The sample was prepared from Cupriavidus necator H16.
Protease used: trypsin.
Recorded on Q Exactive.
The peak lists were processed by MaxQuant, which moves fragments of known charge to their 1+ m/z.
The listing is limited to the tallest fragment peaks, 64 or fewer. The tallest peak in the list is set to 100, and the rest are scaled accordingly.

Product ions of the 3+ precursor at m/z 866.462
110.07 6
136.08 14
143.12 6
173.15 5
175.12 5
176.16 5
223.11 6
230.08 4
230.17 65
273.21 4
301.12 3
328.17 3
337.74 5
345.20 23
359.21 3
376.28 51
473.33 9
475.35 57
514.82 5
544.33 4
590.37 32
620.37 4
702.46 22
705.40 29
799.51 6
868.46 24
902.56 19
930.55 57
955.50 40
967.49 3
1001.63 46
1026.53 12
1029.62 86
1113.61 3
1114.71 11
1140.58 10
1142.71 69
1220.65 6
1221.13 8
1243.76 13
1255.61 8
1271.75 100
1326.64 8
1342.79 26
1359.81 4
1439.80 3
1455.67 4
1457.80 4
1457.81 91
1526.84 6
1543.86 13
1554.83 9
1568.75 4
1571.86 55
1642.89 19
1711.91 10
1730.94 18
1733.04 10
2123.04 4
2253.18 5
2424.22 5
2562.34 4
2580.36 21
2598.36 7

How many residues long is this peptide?
17 residues long.

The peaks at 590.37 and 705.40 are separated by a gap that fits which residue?
The step is 115.03; aspartate (D) has residue mass 115.03 and matches it.

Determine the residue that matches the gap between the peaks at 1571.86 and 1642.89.
Subtraction gives 71.03, which matches the residue mass of alanine (A) (71.04).

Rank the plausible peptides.
(+229.16)-DK(+229.16)PMVLEADNASYDDVK(+229.16) (confident, 99%)

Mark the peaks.
| m/z | ion |
|---|---|
| 1271.75 | b7 |
| 1457.81 | b9 |
| 1029.62 | b5 |
| 1142.71 | b6 |
| 230.17 | intact tag |
| 930.55 | b4 |
| 475.35 | y2 |
| 1571.86 | b10 |
| 376.28 | y1 |
| 1001.63 | a5 |
| 955.50 | y6 |
| 590.37 | y3 |
| 705.40 | y4 |
| 1342.79 | b8 |
| 868.46 | y5 |
| 345.20 | b1 |
| 702.46 | b2 |
| 902.56 | a4 |
| 1642.89 | b11 |
| 136.08 | imm Y |
| 1543.86 | a10 |
| 1243.76 | a7 |
| 1026.53 | y7 |
| 1114.71 | a6 |
| 1711.91 | b12-H2O |
| 1140.58 | y8 |
| 1554.83 | b10-NH3 |
| 1255.61 | y9 |
| 1326.64 | y10 |
| 799.51 | b3 |
| 2253.18 | y16 |
| 230.08 | int DN |
| 2123.04 | b15 |
| 328.17 | int PMV |
| 301.12 | int ADN |
| 1439.80 | b9-H2O |

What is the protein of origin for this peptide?
Lipopolysaccharide export system protein LptA (lptA, Q0KEN2), residues 39 to 55.

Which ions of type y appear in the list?
y1, y2, y3, y4, y5, y6, y7, y8, y9, y10 and y16.